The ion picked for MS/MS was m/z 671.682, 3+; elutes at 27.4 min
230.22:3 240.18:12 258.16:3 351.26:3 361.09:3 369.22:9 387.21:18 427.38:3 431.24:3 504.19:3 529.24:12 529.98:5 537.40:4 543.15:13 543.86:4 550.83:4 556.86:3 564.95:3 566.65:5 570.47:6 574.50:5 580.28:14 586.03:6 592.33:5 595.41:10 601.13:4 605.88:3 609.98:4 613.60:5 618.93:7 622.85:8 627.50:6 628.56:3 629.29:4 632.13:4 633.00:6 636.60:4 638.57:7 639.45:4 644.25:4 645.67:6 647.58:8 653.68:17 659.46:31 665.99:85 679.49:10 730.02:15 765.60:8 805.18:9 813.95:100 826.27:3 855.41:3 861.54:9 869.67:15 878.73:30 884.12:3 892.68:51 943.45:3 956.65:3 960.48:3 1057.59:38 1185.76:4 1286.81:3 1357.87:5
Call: EKEPATATKPVGGDKNGGTR
P(correct): 99%
Modified residues: none
Molecular formula: C83H141N27O31
Calculated mass: 2012.0287 Da
Intensity explained: 61%
Peak identities: 230.22 = a2 | 240.18 = b2-18 | 369.22 = b3-18 | 387.21 = b3 | 431.24 = y9^2+ | 529.24 = y11^2+ | 543.15 = y17^3+ | 580.28 = b18^3+ or y18-18^3+ | 665.99 = prec-18^3+ | 679.49 = y14^2+ | 730.02 = y15^2+ | 765.60 = y16^2+ | 805.18 = y17-18^2+ | 813.95 = y17^2+ | 861.54 = y9 | 869.67 = b18^2+ or y18-18^2+ | 878.73 = y18^2+ | 956.65 = b9 | 960.48 = y10 | 1057.59 = y11 | 1185.76 = y12 | 1286.81 = y13 | 1357.87 = y14

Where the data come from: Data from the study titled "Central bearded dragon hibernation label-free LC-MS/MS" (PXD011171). Sample origin: Pogona vitticeps. The protein sample was treated with trypsin for digestion. Instrument: Orbitrap Fusion Lumos. Fragment m/z values are accurate only to about 0.5.